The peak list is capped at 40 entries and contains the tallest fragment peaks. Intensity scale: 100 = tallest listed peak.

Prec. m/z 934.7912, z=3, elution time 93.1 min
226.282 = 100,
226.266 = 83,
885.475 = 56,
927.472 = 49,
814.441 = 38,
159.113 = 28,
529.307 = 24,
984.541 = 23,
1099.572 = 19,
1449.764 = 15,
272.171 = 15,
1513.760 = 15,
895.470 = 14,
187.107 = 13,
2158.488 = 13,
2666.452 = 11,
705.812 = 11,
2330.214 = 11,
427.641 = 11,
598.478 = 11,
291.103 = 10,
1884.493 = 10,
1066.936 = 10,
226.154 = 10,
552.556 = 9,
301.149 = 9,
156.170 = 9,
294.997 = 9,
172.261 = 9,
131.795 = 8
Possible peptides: {"SVNDFSIADPKDPGM[Oxidation]LDVAGLDSAVPR": "leaning", "SVNDFSIADPKDP[Oxidation]GMLDVAGLDSAVPR": "doubtful"}
Same sequence; the site is what is uncertain.
Observed mass: 2801.352 Da
Ion assignments, taking the likeliest candidate: 885.475 [y_9] | 927.472 [y_18++] | 814.441 [y_8] | 159.113 [a_2] | 529.307 [y_5] | 984.541 [y_10] | 1099.572 [y_11] | 1449.764 [y_15-CH4SO] | 272.171 [y_2] | 1513.760 [y_15] | 895.470 [y_18-CH4SO++] | 187.107 [b_2] | 226.154 [internal-PK] | 301.149 [b_3]

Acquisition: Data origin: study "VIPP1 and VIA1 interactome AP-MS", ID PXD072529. The study covers Synechocystis sp. PCC 6803 and Chlamydomonas reinhardtii. The sample: extract: co-immunoprecipitation eluate, in-gel trypsin digest. Digest: trypsin. The data were collected using HCD fragmentation.